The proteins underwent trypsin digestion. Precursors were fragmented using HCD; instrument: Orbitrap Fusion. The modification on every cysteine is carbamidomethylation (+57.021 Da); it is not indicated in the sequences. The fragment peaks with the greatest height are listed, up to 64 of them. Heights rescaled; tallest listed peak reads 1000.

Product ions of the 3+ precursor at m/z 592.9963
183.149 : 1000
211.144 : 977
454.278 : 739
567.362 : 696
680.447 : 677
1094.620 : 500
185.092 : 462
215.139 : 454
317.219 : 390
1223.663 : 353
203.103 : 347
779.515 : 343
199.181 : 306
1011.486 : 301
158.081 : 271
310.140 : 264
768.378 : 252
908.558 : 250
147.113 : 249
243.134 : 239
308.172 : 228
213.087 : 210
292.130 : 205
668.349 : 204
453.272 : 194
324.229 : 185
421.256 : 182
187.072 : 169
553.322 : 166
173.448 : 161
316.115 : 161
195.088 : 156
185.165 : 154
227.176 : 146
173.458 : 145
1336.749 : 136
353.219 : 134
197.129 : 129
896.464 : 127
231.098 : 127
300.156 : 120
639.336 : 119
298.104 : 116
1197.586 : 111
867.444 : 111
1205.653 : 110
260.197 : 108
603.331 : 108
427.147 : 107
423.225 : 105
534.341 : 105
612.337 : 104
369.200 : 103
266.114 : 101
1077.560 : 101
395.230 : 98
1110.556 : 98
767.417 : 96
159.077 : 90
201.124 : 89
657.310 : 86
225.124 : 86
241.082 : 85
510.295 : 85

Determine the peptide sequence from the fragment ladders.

Precursor neutral mass is 1775.967 Da (m/z 592.9963, charge state 3+).

Beginning at water plus a proton (19.018), read the y ions from the C-terminus:
y1 147.113: +128.095 = K
y2 260.197: +113.084 = L/I
y3 317.219: +57.022 = G
y4 454.278: +137.059 = H
y5 567.362: +113.084 = L/I
y6 680.447: +113.085 = L/I
y7 779.515: +99.068 = V
y8 908.558: +129.043 = E
y 1094.620: +186.062 = a gap consistent with W, or A + D, or E + G
y 1223.663: +129.043 = E
y 1336.749: +113.086 = L/I
What is left from the last y ion to MH+: 440.23 = a gap (residues unknown)

Reading, N- to C-terminus: (440.23 Da)LE(186.062 Da)EVLLHGLK (unresolved stretches are given as masses). I and L are not distinguished.

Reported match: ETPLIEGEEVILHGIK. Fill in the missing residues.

- ETPL: calculated 440.227, observed 440.23
- GE: calculated 186.064, observed 186.062
Calculated mass 1775.967 Da; observed 1775.967 Da.

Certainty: near certain, 99%
What each peak is:
- 147.11: y1
- 260.20: y2
- 317.22: y3
- 454.28: y4
- 567.36: y5
- 680.45: y6
- 779.52: y7
- 908.56: y8
- 1094.62: y10
- 1223.66: y11
- 612.34: y11(2+)
- 1336.75: y12
- 231.10: b2
- 510.30: y9-18(2+)
- 1205.65: y11-18
- 603.33: y11-18(2+)
- 213.09: b2-18
- 310.14: b3-18
- 423.23: b4-18
- 203.10: a2
- 300.16: a3
- 159.08: internal-EG-28
- 183.15: internal-PL-28
- 187.07: internal-EG
- 195.09: internal-HG
- 199.18: internal-LI-28
- 211.14: internal-PL
- 215.14: internal-IE-28
- 225.12: internal-IE-18
- 227.18: internal-LI
- 243.13: internal-IE
- 298.10: internal-EGE-18
- 308.17: internal-LHG
- 316.12: internal-EGE
- 324.23: internal-PLI
- 421.26: internal-ILHG
- 453.27: internal-PLIE
- 639.34: internal-PLIEGE